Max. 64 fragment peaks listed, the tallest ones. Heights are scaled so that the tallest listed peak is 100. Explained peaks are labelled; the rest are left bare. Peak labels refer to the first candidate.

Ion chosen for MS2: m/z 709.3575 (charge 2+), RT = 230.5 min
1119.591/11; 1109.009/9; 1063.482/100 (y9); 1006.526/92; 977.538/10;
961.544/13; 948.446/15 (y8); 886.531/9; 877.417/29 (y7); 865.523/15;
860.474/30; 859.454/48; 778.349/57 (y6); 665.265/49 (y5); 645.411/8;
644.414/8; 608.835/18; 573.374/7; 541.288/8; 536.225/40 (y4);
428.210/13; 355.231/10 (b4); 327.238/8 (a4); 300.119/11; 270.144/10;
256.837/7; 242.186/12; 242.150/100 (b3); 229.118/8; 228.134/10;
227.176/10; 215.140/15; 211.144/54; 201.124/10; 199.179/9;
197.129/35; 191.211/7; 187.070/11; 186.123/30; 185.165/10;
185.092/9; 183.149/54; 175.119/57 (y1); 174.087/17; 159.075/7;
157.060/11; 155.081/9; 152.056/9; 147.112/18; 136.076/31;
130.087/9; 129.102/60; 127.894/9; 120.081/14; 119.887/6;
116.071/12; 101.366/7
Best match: GALIDAVLESC(cam)NR - 0.99
Mods: carbamidomethylation on C11
Molecular formula: C58H100N18O21S
Precursor error: -1.9 ppm
Share of listed intensity explained: 36%
Backbone bonds with an ion: 8 of 12
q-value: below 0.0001
Protein match: Pyrroline-5-carboxylate reductase (TRIADDRAFT_27568, B3S202)
Protein positions: 249-261
Measured neutral mass: 1416.700 Da
Residues whose order the peaks leave open: G1-L3, S10-N12

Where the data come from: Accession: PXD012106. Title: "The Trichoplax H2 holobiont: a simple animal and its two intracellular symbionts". Sample: Trichoplax sp. H2. The sample: material: whole animals. The peptides come from proteins digested with trypsin. Acquisition: HCD on Q Exactive.